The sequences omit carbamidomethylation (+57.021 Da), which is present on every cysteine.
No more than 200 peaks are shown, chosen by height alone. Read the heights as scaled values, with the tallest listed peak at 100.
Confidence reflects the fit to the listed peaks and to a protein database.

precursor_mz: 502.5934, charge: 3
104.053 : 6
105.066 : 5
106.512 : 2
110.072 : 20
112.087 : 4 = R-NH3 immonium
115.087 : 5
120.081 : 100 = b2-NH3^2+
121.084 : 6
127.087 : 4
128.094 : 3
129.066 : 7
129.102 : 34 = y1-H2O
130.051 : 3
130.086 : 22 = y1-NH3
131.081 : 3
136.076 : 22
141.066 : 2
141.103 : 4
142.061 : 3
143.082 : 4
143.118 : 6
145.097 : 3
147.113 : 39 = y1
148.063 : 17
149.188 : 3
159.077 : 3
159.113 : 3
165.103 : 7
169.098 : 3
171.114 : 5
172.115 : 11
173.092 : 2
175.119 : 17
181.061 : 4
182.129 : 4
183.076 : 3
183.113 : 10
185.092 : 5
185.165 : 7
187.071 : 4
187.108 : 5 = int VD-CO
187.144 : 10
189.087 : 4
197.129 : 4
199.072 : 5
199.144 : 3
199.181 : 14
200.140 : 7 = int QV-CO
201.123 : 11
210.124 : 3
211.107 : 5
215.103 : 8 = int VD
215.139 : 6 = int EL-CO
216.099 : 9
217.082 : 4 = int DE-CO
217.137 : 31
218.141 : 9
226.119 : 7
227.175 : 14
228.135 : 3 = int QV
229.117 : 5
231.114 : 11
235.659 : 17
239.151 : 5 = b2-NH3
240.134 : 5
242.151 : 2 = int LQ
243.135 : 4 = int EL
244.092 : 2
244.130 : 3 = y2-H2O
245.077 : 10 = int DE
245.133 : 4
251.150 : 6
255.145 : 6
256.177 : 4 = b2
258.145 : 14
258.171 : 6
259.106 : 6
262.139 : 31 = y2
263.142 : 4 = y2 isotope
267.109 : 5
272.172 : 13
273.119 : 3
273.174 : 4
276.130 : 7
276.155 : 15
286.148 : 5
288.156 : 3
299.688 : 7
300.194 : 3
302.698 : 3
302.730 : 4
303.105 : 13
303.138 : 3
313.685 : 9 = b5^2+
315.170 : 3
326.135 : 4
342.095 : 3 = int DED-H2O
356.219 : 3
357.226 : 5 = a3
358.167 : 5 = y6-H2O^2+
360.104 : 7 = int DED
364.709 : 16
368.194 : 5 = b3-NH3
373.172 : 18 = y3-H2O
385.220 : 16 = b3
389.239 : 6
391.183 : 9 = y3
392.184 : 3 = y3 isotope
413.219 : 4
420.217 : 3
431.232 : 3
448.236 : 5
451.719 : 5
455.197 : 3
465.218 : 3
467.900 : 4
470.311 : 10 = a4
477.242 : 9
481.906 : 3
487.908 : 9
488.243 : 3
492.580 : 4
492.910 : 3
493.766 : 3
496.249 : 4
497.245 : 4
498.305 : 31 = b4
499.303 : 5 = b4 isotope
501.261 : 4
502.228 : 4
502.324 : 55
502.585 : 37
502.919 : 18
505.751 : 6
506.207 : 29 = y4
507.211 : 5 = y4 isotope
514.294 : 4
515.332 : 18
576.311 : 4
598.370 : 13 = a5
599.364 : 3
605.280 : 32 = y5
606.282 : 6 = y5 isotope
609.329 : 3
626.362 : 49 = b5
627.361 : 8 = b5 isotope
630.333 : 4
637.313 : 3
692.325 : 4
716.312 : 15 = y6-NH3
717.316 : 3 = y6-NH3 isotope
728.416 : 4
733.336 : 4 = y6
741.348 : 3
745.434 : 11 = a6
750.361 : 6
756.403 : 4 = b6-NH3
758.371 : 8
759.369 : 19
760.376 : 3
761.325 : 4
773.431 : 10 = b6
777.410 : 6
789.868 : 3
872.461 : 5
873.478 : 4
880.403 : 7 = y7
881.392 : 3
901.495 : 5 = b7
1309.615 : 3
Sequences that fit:
#1 VRELQFQVDEDK | 99%
Modified residues: none
Error: +4.1 ppm
Matched intensity: 42%
Bond coverage: 10 of 11
Protein match: Myosin-4 (unc-54, P02566)
Residues: 1856-1867
Protein's organism: Caenorhabditis elegans
Measured neutral mass: 1504.758 Da

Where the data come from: The study covers Caenorhabditis elegans and Homo sapiens. Proteolysis was carried out with trypsin. Fragmentation by HCD; spectra measured on Q Exactive HF.